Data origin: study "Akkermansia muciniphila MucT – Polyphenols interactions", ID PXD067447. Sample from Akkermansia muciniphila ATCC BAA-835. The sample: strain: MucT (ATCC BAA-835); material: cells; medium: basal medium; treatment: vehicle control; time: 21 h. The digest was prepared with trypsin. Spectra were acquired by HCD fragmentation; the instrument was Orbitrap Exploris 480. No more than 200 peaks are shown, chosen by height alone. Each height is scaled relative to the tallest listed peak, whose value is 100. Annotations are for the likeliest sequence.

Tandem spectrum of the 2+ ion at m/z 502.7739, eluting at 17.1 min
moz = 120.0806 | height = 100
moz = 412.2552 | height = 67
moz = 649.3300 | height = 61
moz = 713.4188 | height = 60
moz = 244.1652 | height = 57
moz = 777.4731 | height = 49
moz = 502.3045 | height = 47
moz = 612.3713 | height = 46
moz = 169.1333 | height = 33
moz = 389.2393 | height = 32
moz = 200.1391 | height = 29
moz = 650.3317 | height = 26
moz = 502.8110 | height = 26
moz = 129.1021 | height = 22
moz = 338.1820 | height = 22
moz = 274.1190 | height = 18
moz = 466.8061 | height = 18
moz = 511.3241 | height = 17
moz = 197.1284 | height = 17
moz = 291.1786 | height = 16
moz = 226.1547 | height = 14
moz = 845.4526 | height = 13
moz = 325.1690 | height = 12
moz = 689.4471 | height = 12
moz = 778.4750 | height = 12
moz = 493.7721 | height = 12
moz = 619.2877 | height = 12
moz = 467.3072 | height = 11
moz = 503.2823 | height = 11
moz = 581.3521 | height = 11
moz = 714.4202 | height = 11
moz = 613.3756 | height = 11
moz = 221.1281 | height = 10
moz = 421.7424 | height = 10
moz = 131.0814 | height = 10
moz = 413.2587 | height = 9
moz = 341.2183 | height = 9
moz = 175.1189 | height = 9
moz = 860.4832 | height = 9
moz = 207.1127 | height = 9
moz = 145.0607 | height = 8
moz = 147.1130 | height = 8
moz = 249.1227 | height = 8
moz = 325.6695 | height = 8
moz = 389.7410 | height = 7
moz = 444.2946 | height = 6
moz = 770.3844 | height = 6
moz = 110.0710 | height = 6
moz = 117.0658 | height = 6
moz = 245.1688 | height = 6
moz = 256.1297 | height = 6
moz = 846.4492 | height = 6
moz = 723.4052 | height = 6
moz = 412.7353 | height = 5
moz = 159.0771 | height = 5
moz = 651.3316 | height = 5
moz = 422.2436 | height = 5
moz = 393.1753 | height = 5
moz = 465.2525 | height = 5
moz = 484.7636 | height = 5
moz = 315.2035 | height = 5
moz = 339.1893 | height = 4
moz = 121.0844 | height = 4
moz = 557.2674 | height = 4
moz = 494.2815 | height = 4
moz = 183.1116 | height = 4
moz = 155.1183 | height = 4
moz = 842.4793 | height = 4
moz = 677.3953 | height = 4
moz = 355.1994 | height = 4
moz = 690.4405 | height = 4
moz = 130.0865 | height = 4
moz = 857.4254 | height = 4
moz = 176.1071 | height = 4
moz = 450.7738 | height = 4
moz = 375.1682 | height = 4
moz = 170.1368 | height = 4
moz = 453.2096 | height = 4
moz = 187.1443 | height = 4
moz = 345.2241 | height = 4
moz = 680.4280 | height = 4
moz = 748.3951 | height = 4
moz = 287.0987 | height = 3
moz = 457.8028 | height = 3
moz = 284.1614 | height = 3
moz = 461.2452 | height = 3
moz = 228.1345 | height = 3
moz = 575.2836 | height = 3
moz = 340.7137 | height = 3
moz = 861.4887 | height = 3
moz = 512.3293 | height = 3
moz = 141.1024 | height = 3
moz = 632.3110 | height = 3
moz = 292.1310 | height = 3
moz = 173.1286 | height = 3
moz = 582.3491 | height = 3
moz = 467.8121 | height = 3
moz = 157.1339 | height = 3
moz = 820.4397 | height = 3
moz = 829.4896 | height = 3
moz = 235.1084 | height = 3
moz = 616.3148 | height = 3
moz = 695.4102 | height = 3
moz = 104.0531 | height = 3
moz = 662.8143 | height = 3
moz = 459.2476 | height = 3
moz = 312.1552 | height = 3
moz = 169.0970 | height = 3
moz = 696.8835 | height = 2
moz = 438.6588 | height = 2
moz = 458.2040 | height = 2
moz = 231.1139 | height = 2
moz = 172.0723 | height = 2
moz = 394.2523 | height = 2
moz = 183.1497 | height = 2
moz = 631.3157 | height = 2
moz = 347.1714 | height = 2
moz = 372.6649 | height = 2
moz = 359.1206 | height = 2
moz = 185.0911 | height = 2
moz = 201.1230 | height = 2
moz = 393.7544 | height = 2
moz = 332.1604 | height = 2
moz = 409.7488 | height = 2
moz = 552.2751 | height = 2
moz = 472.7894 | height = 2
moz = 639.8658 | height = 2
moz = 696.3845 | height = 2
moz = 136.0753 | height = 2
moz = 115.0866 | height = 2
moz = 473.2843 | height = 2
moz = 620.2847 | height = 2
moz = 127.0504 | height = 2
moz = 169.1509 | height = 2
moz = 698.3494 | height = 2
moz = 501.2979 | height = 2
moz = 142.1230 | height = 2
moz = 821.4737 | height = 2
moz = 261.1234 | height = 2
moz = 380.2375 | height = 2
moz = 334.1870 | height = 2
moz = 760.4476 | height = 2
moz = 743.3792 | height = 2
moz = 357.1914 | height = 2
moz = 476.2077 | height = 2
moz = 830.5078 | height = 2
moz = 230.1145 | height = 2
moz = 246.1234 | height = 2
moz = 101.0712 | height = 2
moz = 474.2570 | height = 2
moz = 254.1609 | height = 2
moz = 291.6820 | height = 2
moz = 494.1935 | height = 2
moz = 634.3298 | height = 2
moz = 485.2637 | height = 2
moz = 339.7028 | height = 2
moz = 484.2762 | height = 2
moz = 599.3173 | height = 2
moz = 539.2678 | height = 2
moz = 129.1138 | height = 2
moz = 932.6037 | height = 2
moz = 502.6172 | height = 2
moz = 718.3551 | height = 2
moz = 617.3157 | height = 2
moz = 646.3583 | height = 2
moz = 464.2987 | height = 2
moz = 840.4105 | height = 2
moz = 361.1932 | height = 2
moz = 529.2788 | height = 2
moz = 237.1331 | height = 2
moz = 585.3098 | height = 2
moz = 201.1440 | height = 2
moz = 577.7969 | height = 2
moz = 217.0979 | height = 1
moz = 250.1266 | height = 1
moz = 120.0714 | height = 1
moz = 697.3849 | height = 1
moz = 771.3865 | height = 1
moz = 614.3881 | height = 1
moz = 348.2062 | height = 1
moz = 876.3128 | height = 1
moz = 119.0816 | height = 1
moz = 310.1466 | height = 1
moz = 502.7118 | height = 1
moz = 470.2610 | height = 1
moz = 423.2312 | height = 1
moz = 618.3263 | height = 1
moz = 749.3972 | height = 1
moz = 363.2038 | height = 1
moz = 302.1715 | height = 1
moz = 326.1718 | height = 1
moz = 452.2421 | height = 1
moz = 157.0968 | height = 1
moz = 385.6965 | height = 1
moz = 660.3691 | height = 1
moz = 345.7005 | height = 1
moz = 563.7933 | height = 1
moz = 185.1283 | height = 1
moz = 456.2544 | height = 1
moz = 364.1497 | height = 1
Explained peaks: 147.1130 y1 +K; 244.1652 y2 +P; 315.2035 y3 +A; 412.2552 y4 +P; 511.3241 y5 +V; 612.3713 y6 +T; 713.4188 y7 +T; 860.4832 y8 +F; 145.0607 b2 +GS; 292.1310 b3 +F; 393.1753 b4 +T; 129.1021 y1-H2O; 130.0865 y1-NH3; 226.1547 y2-H2O; 695.4102 y7-H2O; 348.2062 y7-H2O^2; 842.4793 y8-H2O; 421.7424 y8-H2O^2; 127.0504 b2-H2O; 274.1190 b3-H2O; 375.1682 b4-H2O; 575.2836 b6-H2O; 743.3792 b8-H2O; 117.0658 a2; 493.7721 prec-H2O^2; 141.1024 internal-PA-CO; 169.0970 internal-PA; 169.1333 internal-VP-CO; 173.1286 internal-TV-CO; 183.1116 internal-TV-H2O; 197.1284 internal-VP; 201.1230 internal-TV; 207.1127 internal-SF-CO; 217.0979 internal-SF-H2O; 221.1281 internal-FT-CO; 231.1139 internal-FT-H2O; 235.1084 internal-SF; 249.1227 internal-FT; 284.1614 internal-TTV-H2O; 302.1715 internal-TTV; 120.0806 imm(F); 121.0844 imm(F) iso1; 170.1368 internal-VP-CO iso1; 245.1688 y2 iso1; 250.1266 internal-FT iso1; 413.2587 y4 iso1; 422.2436 y8-H2O^2 iso1; 512.3293 y5 iso1; 613.3756 y6 iso1; 714.4202 y7 iso1; 861.4887 y8 iso1
Proposed peptides:
#1 GSFTTVPAPK (99%)
Calculated mass: 1003.5338 Da | Error: -0.6 ppm | Source protein: Polymer-forming cytoskeletal protein (Amuc_1454, B2UL03) | Protein's organism: Akkermansia muciniphila | Cleavage: one end was not made by the enzyme | Order not shown by the fragments: G1-S2